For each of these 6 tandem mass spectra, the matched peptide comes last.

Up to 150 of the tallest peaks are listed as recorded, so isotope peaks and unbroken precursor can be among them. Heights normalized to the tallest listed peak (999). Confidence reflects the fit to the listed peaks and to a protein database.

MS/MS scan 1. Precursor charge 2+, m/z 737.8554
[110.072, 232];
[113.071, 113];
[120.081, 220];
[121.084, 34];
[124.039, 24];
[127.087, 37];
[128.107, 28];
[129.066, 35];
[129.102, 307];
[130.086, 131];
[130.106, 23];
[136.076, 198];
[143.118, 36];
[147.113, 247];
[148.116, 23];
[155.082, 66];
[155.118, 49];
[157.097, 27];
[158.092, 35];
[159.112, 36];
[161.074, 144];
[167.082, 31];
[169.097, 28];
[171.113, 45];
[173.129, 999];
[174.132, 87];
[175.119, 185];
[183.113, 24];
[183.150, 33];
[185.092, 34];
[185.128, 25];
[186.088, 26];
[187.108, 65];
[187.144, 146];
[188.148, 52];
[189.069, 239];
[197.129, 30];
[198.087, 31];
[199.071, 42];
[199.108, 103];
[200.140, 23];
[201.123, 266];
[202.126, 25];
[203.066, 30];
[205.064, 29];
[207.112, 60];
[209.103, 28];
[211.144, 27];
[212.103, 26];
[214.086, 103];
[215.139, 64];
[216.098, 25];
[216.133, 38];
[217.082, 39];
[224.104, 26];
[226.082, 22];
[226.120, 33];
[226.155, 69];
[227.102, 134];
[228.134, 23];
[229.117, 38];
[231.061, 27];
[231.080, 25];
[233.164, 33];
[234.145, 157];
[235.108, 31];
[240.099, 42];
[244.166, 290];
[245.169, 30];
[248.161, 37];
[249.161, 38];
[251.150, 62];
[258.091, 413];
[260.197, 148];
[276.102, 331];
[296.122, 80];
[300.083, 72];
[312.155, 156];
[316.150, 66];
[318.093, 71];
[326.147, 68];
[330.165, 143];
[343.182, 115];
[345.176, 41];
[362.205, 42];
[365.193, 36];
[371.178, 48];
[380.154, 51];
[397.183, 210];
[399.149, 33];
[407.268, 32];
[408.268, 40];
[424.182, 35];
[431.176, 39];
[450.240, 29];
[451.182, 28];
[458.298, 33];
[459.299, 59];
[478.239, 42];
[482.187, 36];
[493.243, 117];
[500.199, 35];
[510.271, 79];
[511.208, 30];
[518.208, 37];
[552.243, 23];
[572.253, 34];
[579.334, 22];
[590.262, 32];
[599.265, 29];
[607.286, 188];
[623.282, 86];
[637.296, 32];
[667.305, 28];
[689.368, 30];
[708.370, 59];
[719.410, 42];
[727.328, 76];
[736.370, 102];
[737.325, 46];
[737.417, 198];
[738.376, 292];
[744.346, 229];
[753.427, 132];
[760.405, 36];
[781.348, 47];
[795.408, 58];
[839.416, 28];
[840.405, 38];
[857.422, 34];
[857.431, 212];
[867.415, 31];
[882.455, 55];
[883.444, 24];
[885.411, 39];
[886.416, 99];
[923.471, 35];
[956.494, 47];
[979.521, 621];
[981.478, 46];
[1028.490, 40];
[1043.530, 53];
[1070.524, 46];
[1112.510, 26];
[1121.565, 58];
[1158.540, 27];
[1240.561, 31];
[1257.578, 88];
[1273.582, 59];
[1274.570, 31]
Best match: SLDDSVLHNMQSK picked at isotope +1, probability 0.99
PTMs: none
Elemental formula: C60H100N18O23S
Explained intensity: 33%
Observed mass: 1473.696 Da (M+1 peak)
Residues whose order the peaks leave open: S1-L2
Labelled peaks:
- 110.07: H immonium
- 129.10: y(1)-H2O
- 130.09: y(1)-NH3
- 130.11: y(1)-H2O M+1
- 147.11: y(1)
- 148.12: y(1) M+1
- 173.13: a(2)
- 174.13: a(2) M+1
- 183.11: b(2)-H2O
- 201.12: b(2)
- 202.13: b(2) M+1
- 216.13: y(2)-H2O
- 234.15: y(2)
- 300.08: internal-DDS-H2O
- 316.15: b(3)
- 318.09: internal-DDS
- 345.18: y(3)-NH3
- 362.21: y(3)
- 365.19: internal-LHN
- 431.18: b(4)
- 493.24: y(4)
- 500.20: b(5)-H2O
- 511.21: internal-HNMQ
- 518.21: b(5)
- 590.26: y(5)-NH3
- 599.27: b(6)-H2O
- 607.29: y(5)
- 637.30: y(11)++
- 744.35: y(6)
- 839.42: y(7)-H2O
- 840.41: y(7)-NH3
- 857.43: y(7)
- 867.42: b(8)
- 956.49: y(8)
- 1043.53: y(9)
- 1112.51: b(10)
- 1240.56: b(11)
- 1273.58: y(11)

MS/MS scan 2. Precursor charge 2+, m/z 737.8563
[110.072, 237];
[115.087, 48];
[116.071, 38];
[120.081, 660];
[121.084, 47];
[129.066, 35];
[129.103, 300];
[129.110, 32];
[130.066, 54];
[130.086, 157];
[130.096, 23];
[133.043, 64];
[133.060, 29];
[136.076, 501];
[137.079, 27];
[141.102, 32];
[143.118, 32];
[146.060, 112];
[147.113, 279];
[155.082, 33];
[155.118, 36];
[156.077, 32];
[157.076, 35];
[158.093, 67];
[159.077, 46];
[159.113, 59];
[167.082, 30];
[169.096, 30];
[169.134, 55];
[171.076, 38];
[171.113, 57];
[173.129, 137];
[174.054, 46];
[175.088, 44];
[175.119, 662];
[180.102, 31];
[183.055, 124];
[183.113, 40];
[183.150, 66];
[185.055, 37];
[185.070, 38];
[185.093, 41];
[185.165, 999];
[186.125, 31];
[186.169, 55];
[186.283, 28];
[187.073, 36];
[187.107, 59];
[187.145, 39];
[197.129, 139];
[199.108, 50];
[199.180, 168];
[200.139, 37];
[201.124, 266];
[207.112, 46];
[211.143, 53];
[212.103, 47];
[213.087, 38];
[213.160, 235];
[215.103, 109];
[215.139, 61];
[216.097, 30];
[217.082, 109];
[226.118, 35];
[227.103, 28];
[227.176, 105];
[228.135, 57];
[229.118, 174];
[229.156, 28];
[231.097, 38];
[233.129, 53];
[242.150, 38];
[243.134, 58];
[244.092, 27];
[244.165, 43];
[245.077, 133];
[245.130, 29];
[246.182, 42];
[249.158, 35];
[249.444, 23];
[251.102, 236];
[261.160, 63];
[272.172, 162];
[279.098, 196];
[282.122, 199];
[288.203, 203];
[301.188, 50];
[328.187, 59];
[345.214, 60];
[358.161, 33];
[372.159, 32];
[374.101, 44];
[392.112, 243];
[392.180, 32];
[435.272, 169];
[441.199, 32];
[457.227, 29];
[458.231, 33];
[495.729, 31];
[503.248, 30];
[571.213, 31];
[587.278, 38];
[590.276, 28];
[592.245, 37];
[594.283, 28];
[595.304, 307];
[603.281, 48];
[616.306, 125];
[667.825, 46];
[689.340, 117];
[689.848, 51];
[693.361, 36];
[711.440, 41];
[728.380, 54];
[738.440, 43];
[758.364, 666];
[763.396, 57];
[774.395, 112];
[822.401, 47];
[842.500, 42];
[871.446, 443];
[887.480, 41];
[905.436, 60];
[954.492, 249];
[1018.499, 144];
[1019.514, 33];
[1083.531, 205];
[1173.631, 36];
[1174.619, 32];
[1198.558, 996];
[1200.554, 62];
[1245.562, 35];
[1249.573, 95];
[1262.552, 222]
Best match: LVDEM[+15.9949]LYC[+57.0215]FLR, probability 0.99
PTMs: oxidation on M5 and carbamidomethylation on C8
Elemental formula: C66H103N15O19S2
Precursor mass error: -1.1 ppm
Explained intensity: 50%
Observed mass: 1473.698 Da
Residues whose order the peaks leave open: L1-V2
Labelled peaks:
- 120.08: F immonium
- 121.08: F immonium M+1
- 133.04: C(cam) immonium
- 136.08: Y immonium
- 137.08: Y immonium M+1
- 158.09: y(1)-NH3
- 175.12: y(1)
- 185.17: a(2)
- 186.17: a(2) M+1
- 213.16: b(2)
- 288.20: y(2)
- 328.19: b(3)
- 374.10: internal-DEM[+15.9949]-H2O
- 392.11: internal-DEM[+15.9949]
- 435.27: y(3)
- 457.23: b(4)
- 595.30: y(4)
- 758.36: y(5)
- 871.45: y(6)
- 954.49: y(7)-CH4SO
- 1018.50: y(7)
- 1083.53: y(8)-CH4SO
- 1198.56: y(9)-CH4SO
- 1262.55: y(9)

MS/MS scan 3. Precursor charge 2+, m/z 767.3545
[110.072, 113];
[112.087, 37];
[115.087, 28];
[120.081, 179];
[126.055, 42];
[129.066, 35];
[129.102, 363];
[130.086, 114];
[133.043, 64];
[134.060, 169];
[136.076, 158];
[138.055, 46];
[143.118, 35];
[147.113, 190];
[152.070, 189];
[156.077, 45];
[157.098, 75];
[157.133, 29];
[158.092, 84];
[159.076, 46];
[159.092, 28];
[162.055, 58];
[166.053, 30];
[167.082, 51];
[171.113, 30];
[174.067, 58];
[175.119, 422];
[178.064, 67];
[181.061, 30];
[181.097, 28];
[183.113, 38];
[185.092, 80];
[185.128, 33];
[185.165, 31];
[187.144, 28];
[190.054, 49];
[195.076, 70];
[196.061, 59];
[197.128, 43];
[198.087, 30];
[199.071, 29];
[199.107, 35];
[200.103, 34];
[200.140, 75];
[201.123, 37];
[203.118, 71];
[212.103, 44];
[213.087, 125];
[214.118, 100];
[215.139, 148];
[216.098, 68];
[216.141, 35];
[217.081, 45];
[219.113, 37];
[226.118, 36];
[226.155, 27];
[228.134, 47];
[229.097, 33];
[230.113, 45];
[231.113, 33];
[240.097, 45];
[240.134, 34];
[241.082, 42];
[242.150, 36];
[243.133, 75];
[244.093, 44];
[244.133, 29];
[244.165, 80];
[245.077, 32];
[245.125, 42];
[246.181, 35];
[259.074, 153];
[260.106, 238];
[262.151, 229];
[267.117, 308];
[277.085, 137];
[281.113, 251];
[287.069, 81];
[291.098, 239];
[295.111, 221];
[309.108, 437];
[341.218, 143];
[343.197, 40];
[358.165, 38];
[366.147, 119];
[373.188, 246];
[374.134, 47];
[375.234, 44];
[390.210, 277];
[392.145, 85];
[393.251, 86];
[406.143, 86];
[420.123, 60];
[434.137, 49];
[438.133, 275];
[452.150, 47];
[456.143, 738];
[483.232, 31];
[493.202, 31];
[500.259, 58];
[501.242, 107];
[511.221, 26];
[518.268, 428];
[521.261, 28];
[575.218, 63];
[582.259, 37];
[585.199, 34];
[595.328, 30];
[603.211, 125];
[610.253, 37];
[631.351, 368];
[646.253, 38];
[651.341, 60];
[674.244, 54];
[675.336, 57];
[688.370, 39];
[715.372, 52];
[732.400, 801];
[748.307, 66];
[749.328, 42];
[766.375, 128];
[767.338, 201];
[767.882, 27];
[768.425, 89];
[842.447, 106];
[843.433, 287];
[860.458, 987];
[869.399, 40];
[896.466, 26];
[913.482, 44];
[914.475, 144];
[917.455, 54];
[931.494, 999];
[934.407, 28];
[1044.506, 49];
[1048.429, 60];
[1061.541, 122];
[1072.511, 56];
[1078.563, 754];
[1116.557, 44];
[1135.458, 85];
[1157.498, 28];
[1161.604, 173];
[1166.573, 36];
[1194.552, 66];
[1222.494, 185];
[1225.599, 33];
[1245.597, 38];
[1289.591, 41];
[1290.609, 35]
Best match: YEM[+31.9898]FAQTLQQSR, probability 0.90
PTMs: dioxidation on M3
Elemental formula: C65H100N18O23S
Precursor mass error: +1.0 ppm
Explained intensity: 50%
Observed mass: 1532.694 Da
Residues whose order the peaks leave open: Y1-M3
Labelled peaks:
- 112.09: R-NH3 immonium
- 120.08: F immonium
- 136.08: Y immonium
- 158.09: y(1)-NH3
- 175.12: y(1)
- 187.14: internal-TL-CO
- 197.13: internal-TL-H2O
- 198.09: internal-QS-H2O
- 200.10: internal-AQ
- 212.10: internal-QT-H2O
- 215.14: internal-TL
- 216.10: internal-QS
- 216.14: internal-TL M+1
- 219.11: internal-FA
- 230.11: internal-QT
- 242.15: internal-LQ
- 245.13: y(2)-NH3
- 262.15: y(2)
- 343.20: internal-QTL
- 390.21: y(3)
- 438.13: b(3)-H2O
- 456.14: b(3)
- 500.26: y(4)-H2O
- 501.24: y(4)-NH3
- 518.27: y(4)
- 575.22: a(4)
- 585.20: b(4)-H2O
- 603.21: b(4)
- 631.35: y(5)
- 646.25: a(5)
- 674.24: b(5)
- 715.37: y(6)-NH3
- 732.40: y(6)
- 842.45: y(7)-H2O
- 843.43: y(7)-NH3
- 860.46: y(7)
- 913.48: y(8)-H2O
- 914.48: y(8)-NH3
- 931.49: y(8)
- 1061.54: y(9)-NH3
- 1078.56: y(9)

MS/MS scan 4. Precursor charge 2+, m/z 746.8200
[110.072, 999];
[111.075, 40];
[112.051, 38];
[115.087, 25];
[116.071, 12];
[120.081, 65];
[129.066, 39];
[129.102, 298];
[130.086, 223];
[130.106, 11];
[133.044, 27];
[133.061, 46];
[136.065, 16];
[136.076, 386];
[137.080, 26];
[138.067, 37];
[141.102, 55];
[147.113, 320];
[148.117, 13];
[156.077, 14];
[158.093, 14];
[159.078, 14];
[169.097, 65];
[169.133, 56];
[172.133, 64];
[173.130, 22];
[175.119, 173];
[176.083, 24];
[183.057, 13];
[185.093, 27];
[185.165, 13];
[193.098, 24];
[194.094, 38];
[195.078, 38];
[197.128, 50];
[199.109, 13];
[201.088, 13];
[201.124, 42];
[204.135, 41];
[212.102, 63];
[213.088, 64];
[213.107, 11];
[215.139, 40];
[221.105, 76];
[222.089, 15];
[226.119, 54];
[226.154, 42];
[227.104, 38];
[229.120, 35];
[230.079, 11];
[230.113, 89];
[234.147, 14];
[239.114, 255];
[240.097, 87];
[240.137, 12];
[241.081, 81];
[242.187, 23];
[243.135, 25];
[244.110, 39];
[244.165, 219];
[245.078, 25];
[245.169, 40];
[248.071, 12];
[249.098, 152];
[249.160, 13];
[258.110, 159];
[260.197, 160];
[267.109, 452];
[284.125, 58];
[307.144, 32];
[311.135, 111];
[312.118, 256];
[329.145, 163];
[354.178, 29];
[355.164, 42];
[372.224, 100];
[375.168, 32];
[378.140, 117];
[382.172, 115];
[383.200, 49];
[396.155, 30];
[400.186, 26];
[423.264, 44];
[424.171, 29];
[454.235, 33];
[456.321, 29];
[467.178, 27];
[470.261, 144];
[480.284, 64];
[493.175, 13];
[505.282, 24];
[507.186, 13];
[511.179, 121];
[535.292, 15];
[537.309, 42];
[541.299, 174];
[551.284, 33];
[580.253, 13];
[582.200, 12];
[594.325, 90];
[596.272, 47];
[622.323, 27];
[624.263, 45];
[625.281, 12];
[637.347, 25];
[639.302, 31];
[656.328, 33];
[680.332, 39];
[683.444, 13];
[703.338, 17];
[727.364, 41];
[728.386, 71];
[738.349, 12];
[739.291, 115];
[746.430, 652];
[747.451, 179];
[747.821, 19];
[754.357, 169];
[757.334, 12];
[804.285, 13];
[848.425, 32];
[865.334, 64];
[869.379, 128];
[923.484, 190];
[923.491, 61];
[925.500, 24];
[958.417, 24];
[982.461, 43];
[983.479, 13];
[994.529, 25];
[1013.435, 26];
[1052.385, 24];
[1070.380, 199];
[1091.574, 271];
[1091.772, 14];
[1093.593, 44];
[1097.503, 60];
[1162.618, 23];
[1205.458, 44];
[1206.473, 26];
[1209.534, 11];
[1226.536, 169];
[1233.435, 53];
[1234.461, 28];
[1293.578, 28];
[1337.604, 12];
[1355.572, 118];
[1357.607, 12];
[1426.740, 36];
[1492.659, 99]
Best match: HEQ[+0.9840]DIDC[+57.0215]GGGYLK, probability 0.99
PTMs: deamidation on Q3 and carbamidomethylation on C7
Elemental formula: C62H93N17O24S
Precursor mass error: -3.1 ppm
Explained intensity: 46%
Observed mass: 1491.625 Da
Residues whose order the peaks leave open: none
Labelled peaks:
- 110.07: H immonium
- 111.08: H immonium M+1
- 129.10: y(1)-H2O
- 130.09: y(1)-NH3
- 130.11: y(1)-H2O M+1
- 133.04: C(cam) immonium
- 136.08: Y immonium
- 137.08: Y immonium M+1
- 147.11: y(1)
- 148.12: y(1) M+1
- 201.12: internal-DI-CO
- 229.12: internal-DI
- 239.11: a(2)
- 242.19: y(2)-H2O
- 245.08: internal-Q[+0.9840]D
- 249.10: b(2)-H2O
- 260.20: y(2)
- 267.11: b(2)
- 378.14: b(3)-H2O
- 396.16: b(3)
- 423.26: y(3)
- 480.28: y(4)
- 493.18: b(4)-H2O
- 507.19: b(9)++
- 511.18: b(4)
- 537.31: y(5)
- 594.33: y(6)
- 596.27: a(5)
- 624.26: b(5)
- 739.29: b(6)
- 754.36: y(7)
- 869.38: y(8)
- 982.46: y(9)
- 1052.39: b(10)-H2O
- 1070.38: b(10)
- 1097.50: y(10)
- 1205.46: a(11)
- 1226.54: y(11)
- 1233.44: b(11)
- 1355.57: y(12)

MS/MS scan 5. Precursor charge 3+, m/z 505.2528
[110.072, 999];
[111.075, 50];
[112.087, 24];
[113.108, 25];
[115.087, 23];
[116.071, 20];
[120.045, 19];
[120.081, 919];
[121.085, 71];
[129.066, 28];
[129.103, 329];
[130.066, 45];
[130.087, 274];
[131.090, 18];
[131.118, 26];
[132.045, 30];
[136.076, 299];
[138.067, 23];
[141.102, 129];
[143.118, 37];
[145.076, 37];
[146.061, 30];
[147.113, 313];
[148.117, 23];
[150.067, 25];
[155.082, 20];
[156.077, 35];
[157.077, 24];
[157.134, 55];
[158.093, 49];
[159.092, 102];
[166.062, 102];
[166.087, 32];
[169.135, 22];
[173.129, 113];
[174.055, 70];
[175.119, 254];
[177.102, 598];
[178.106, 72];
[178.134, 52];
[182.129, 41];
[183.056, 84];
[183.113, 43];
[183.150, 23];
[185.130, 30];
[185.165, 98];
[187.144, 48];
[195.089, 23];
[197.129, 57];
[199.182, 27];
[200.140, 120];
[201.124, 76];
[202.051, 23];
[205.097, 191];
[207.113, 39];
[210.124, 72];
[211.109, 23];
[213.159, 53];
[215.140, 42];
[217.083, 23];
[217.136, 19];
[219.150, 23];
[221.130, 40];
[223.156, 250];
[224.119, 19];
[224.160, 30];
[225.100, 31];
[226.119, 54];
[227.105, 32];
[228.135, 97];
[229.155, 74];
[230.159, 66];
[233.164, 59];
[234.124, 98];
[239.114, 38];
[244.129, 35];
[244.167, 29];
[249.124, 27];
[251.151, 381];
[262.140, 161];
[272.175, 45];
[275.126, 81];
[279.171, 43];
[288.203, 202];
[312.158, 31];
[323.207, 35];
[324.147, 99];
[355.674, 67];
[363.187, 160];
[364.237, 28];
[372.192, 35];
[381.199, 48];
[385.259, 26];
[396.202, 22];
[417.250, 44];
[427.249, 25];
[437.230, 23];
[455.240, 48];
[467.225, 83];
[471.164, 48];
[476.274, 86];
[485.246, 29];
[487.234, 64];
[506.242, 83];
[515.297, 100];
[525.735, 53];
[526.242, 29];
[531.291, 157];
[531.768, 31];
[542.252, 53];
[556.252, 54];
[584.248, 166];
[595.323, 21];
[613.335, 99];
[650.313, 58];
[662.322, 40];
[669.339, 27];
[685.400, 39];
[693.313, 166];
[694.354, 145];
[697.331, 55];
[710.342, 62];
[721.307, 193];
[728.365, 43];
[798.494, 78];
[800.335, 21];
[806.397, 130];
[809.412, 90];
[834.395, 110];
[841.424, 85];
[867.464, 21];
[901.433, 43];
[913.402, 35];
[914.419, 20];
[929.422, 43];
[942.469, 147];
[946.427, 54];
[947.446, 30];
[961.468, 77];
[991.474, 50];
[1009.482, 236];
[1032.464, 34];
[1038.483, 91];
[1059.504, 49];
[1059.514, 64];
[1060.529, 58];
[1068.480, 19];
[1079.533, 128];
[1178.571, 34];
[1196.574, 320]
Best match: GFLHIW[+31.9898]DHLTDK, probability 0.90
PTMs: dioxidation on W6
Elemental formula: C70H100N18O20
Precursor mass error: +0.3 ppm
Explained intensity: 50%
Observed mass: 1512.737 Da
Residues whose order the peaks leave open: G1-F2
Labelled peaks:
- 110.07: H immonium
- 111.08: H immonium M+1
- 120.08: F immonium
- 121.09: F immonium M+1
- 129.10: y(1)-H2O
- 130.09: y(1)-NH3
- 131.09: y(1)-NH3 M+1
- 147.11: y(1)
- 148.12: y(1) M+1
- 159.09: W immonium
- 177.10: a(2)
- 178.11: a(2) M+1
- 187.14: internal-LT-CO
- 197.13: internal-LT-H2O
- 205.10: b(2)
- 215.14: internal-LT
- 217.08: internal-TD
- 223.16: internal-LH-CO
- 224.16: internal-LH-CO M+1
- 244.13: y(2)-H2O
- 251.15: internal-LH
- 262.14: y(2)
- 355.67: y(6)-H2O++
- 363.19: y(3)
- 364.24: internal-LHI
- 427.25: a(4)
- 437.23: b(4)-H2O
- 455.24: b(4)
- 467.23: internal-DHLT
- 471.16: internal-W[+31.9898]DH
- 476.27: y(4)
- 584.25: internal-HIW[+31.9898]D
- 595.32: y(5)-H2O
- 613.34: y(5)
- 710.34: y(6)-H2O
- 728.37: y(6)
- 901.43: b(7)
- 946.43: y(7)
- 1038.48: b(8)
- 1059.51: y(8)
- 1178.57: y(9)-H2O
- 1196.57: y(9)

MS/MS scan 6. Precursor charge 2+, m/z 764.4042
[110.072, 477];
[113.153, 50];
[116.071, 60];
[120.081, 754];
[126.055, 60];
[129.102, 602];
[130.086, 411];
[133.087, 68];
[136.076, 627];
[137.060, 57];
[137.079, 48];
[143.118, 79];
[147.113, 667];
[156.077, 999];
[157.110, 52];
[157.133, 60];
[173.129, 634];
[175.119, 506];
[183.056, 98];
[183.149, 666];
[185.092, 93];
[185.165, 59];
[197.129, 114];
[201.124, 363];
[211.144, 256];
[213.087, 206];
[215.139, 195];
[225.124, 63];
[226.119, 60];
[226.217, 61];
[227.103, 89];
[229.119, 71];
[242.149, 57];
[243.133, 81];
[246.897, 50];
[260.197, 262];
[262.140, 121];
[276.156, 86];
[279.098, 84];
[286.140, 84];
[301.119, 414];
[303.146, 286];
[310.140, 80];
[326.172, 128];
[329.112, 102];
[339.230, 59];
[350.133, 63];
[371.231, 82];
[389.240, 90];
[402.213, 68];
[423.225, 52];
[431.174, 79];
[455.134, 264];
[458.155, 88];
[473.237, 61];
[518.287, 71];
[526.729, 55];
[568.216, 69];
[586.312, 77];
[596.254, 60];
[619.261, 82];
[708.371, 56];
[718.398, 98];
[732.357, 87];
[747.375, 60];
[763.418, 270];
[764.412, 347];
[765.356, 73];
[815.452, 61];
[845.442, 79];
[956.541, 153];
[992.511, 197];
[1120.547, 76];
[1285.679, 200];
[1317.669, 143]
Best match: LPPDLFLLGC[+57.0215]VFH, probability 0.99
PTMs: carbamidomethylation on C10
Elemental formula: C74H110N16O17S
Precursor mass error: -1.1 ppm
Explained intensity: 34%
Observed mass: 1526.794 Da
Residues whose order the peaks leave open: L1-P2, P3-D4, G9-C10
Labelled peaks:
- 110.07: H immonium
- 120.08: F immonium
- 156.08: y(1)
- 183.15: a(2)
- 211.14: b(2)
- 303.15: y(2)
- 310.14: internal-PPD
- 326.17: internal-PDL
- 402.21: y(3)
- 423.23: b(4)
- 619.26: y(5)
- 732.36: y(6)
- 764.41: precursor++
- 845.44: y(7)
- 992.51: y(8)
- 1317.67: y(11)

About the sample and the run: Species listed for the study: Spodoptera frugiperda and Trichoplusia ni. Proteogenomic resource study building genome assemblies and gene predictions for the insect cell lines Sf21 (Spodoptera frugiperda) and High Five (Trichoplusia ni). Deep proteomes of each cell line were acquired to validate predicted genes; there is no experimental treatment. The sample was digested using trypsin. Processing: isotope clusters collapsed and converted to charge 1; other peaks left as measured.